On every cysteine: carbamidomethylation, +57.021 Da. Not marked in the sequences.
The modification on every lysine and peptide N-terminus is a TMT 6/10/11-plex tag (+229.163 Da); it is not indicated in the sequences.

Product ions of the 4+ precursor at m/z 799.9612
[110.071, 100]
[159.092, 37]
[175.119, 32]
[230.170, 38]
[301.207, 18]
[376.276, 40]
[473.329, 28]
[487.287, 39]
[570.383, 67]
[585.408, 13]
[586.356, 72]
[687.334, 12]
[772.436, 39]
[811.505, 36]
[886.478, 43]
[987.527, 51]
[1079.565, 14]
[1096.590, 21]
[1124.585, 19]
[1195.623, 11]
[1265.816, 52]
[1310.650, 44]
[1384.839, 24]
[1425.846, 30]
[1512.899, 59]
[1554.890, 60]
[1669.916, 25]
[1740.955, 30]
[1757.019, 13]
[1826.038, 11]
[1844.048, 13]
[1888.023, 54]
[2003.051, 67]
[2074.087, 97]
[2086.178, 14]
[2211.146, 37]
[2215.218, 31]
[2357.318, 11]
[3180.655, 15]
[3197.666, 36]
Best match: AAVLWEQKQPFSIEEIEVAPPK
ID confidence: 0.90
Formula: C141[13C]12H241N30[15N]3O40; Precursor mass error: +0.1 ppm; Bond coverage: 10 of 21; Source protein: All-trans-retinol dehydrogenase [NAD(+)] ADH7 (ADH7, P40394); Taxon: Homo sapiens; Observed mass: 3195.816 Da
Fragment matches: 376.276 = y1 +K | 473.329 = y2 +P | 570.383 = y3 +P | 301.207 = b1 +A | 1384.839 = b8 | 1512.899 = b9 +Q | 1757.019 = b11 +PF | 1844.048 = b12 +S | 2086.178 = b14 +IE | 2215.218 = b15 +E | 1826.038 = b12-H2O | 159.092 = Imm-W | 230.170 = whole tag

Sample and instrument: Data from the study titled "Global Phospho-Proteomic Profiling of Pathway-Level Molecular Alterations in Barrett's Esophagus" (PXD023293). Sampled organism(s): Homo sapiens. Recorded for this sample: material: esophageal biopsy; multiplexed: Barrett's esophagus, paired adjacent normal and non-Barrett's control biopsies. The proteins were cleaved with trypsin. Acquired on Q Exactive HF-X. Processing: isotope clusters collapsed and converted to charge 1; other peaks left as measured.